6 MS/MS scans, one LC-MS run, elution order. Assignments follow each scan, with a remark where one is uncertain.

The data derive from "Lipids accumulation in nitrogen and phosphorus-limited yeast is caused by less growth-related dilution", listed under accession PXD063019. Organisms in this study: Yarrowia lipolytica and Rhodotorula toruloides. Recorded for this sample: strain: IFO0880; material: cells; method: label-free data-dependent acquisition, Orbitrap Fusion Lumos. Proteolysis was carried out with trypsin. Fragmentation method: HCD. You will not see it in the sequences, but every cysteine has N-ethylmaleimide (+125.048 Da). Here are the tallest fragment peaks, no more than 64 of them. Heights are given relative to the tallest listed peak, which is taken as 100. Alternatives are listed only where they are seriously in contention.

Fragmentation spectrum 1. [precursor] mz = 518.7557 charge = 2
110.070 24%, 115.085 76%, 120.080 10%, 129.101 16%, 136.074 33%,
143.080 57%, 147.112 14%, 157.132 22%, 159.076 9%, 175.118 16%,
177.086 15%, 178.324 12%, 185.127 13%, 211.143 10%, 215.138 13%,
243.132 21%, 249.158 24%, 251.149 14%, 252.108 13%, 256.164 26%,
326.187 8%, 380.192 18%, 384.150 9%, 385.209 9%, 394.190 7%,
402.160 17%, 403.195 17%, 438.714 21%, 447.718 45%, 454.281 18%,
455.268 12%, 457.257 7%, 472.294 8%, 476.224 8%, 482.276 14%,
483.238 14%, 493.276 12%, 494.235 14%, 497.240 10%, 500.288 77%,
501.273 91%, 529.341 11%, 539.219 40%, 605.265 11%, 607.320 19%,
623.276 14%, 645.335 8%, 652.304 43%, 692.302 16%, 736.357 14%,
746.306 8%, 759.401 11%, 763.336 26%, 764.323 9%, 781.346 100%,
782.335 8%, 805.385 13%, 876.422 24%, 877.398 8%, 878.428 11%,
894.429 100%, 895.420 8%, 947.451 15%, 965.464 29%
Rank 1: AALELHNES[Dehydrated]A (65%); alternatively AALELHNE[Dehydrated]SA (20%)
These differ only in where the modification sits.
Precursor neutral mass: 1035.497 Da
Peak labels for the leading candidate:
m/z 110.070: imm(H)
m/z 115.085: a2
m/z 143.080: b2
m/z 157.132: int. AL-CO
m/z 159.076: y2
m/z 185.127: int. AL
m/z 215.138: int. LE-CO
m/z 243.132: int. LE
m/z 251.149: int. LH
m/z 252.108: int. HN
m/z 256.164: b3
m/z 380.192: int. ELH
m/z 384.150: y4-H2O
m/z 385.209: b4
m/z 402.160: y4
m/z 438.714: y8-H2O^2
m/z 447.718: y8^2
m/z 483.238: y9^2
m/z 493.276: int. LELH
m/z 494.235: int. ELHN
m/z 539.219: y5
m/z 652.304: y6
m/z 763.336: y7-H2O
m/z 764.323: y7-NH3
m/z 781.346: y7
m/z 876.422: y8-H2O
m/z 877.398: y8-NH3
m/z 878.428: b8
m/z 894.429: y8
m/z 947.451: b9
m/z 965.464: y9

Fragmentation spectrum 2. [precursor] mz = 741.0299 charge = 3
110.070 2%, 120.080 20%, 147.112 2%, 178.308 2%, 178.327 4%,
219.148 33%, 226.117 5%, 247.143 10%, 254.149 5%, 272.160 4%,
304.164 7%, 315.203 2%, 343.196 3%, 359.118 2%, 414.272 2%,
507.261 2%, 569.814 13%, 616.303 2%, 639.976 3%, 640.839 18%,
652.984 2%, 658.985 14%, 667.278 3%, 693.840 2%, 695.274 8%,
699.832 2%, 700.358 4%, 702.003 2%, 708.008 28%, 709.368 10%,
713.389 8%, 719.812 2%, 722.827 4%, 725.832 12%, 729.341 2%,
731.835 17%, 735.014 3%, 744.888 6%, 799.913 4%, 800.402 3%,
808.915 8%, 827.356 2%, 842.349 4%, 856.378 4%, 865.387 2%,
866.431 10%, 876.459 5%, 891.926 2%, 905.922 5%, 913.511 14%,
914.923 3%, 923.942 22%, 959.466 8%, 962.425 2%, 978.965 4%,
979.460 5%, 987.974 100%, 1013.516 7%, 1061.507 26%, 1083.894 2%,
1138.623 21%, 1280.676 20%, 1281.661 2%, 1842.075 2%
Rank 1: VFGADDQAHPAVHYLH[Oxidation]NSVK (65%); alternatively none of these (35%)
Precursor neutral mass: 2220.068 Da
Peak labels:
m/z 110.070: imm(H)
m/z 120.080: imm(F)
m/z 147.112: y1
m/z 219.148: a2
m/z 247.143: b2
m/z 304.164: b3
m/z 315.203: y3-H2O
m/z 359.118: int. DDQ
m/z 507.261: y8^2
m/z 639.976: y17^3
m/z 640.839: y11^2
m/z 658.985: y18^3
m/z 700.358: y12-H2O^2
m/z 708.008: y19^3
m/z 709.368: y12^2
m/z 713.389: y6
m/z 744.888: y13^2
m/z 799.913: y14-H2O^2
m/z 800.402: y14-NH3^2
m/z 808.915: y14^2
m/z 866.431: y15^2
m/z 876.459: y7
m/z 923.942: y16^2
m/z 959.466: y17^2
m/z 978.965: y18-H2O^2
m/z 979.460: y18-H2O^2+i
m/z 987.974: y18^2
m/z 1013.516: y8
m/z 1061.507: y19^2
m/z 1280.676: y11

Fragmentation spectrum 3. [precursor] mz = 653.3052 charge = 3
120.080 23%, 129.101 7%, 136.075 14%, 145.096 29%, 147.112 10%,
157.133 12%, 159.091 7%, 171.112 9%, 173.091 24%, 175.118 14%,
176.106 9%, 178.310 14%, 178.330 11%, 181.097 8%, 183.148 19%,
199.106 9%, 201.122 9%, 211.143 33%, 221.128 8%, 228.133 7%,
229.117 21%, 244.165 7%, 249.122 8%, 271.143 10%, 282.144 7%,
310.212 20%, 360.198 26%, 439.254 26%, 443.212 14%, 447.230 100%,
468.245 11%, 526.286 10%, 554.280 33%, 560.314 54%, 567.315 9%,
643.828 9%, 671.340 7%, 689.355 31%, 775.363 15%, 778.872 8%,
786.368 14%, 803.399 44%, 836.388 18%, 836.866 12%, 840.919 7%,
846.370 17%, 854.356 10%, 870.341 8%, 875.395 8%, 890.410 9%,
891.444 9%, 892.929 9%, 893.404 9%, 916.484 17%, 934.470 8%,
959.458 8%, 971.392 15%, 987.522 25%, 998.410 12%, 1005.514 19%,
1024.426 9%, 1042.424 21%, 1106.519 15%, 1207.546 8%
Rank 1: TAIDGSSSDLALNELSGGAR plus an aluminium ion in place of three protons (+23.958 Da), site not determined (90%)
Precursor neutral mass: 1956.894 Da
Peak labels:
m/z 145.096: a2
m/z 173.091: b2
m/z 175.118: y1
m/z 201.122: int. LS
m/z 228.133: int. LN
m/z 229.117: int. ID
m/z 360.198: y4
m/z 447.230: y5
m/z 560.314: y6
m/z 671.340: y7-H2O
m/z 689.355: y7
m/z 786.368: y8-NH3
m/z 803.399: y8
m/z 836.866: y17^2
m/z 893.404: y18^2
m/z 916.484: y9
m/z 971.392: b10
m/z 987.522: y10
m/z 1042.424: b11

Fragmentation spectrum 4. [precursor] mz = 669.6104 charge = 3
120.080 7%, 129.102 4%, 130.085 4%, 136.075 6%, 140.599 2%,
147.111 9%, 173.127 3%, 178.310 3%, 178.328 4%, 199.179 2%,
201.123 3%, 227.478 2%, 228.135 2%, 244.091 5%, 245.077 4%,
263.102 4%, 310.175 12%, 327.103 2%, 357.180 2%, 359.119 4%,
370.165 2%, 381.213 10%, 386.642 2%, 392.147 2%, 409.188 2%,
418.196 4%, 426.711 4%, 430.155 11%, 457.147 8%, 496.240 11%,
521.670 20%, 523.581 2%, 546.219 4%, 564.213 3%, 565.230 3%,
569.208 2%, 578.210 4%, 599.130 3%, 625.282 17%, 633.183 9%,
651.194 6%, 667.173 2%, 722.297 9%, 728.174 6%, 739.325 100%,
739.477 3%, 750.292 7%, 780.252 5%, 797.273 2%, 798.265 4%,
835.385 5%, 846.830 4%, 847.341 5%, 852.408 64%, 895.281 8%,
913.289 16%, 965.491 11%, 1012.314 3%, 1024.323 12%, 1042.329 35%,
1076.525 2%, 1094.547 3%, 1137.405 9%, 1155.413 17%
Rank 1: LSNPGEFDELLNEDAYK + an iron(III) ion in place of three protons (+52.911 Da) (site open) (90%)
Precursor neutral mass: 2005.809 Da
Peak labels:
m/z 120.080: imm(F)
m/z 129.102: y1-H2O
m/z 130.085: y1-NH3
m/z 136.075: imm(Y)
m/z 147.111: y1
m/z 173.127: a2
m/z 201.123: b2
m/z 228.135: int. LN
m/z 244.091: int. NE
m/z 245.077: int. DE
m/z 263.102: int. FD
m/z 310.175: y2
m/z 359.119: int. NED
m/z 370.165: y6^2
m/z 381.213: y3
m/z 392.147: int. FDE
m/z 418.196: y7-NH3^2
m/z 426.711: y7^2
m/z 430.155: int. NEDA
m/z 496.240: y4
m/z 599.130: int. PGE[Cation:Fe]FD
m/z 625.282: y5
m/z 633.183: b6-H2O
m/z 651.194: b6
m/z 722.297: y6-NH3
m/z 728.174: int. PGE[Cation:Fe]FDE
m/z 739.325: y6
m/z 780.252: b7-H2O
m/z 798.265: b7
m/z 835.385: y7-NH3
m/z 846.830: y14^2
m/z 852.408: y7
m/z 895.281: b8-H2O
m/z 913.289: b8
m/z 965.491: y8
m/z 1024.323: b9-H2O
m/z 1042.329: b9
m/z 1076.525: y9-H2O
m/z 1137.405: b10-H2O
m/z 1155.413: b10

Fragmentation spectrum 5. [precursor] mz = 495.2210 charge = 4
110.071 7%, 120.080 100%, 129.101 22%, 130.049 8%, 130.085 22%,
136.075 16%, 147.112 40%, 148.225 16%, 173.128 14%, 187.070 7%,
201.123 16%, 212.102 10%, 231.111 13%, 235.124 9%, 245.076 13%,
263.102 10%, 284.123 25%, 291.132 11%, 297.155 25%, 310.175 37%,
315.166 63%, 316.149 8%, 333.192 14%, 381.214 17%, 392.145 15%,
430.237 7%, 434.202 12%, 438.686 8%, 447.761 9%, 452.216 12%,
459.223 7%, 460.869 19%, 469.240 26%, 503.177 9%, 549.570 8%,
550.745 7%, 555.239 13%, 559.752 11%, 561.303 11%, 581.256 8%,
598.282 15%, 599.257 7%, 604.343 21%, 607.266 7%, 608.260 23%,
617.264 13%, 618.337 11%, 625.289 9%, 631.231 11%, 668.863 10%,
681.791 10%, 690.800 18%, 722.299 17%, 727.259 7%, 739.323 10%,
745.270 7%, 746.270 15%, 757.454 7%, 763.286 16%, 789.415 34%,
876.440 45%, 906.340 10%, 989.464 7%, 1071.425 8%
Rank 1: no reliable match
Precursor neutral mass: 1976.855 Da

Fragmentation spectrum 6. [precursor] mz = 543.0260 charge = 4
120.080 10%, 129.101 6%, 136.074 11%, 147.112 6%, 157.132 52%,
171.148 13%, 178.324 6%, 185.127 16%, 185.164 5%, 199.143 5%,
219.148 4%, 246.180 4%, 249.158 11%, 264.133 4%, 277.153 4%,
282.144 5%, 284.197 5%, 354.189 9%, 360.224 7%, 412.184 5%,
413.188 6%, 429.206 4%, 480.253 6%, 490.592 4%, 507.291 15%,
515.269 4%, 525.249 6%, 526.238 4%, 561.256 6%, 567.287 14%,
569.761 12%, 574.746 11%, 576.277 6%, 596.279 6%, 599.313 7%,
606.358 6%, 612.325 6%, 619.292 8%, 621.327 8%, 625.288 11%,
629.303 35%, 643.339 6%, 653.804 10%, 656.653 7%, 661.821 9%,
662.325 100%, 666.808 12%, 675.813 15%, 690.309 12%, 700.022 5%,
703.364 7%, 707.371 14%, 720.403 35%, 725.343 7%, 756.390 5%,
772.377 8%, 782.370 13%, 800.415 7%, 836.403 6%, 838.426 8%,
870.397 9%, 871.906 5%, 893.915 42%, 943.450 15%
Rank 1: AIVVDQTEINQTVNVFNVK + a calcium ion in place of two protons (+37.947 Da) (site open) (90%)
Precursor neutral mass: 2168.075 Da
Peak labels:
m/z 120.080: imm(F)
m/z 129.101: y1-H2O
m/z 147.112: y1
m/z 157.132: a2
m/z 185.127: b2
m/z 246.180: y2
m/z 284.197: b3
m/z 360.224: y3
m/z 507.291: y4
m/z 606.358: y5
m/z 720.403: y6
m/z 772.377: y13^2
m/z 836.403: y14^2
m/z 893.915: y15^2
m/z 943.450: y16^2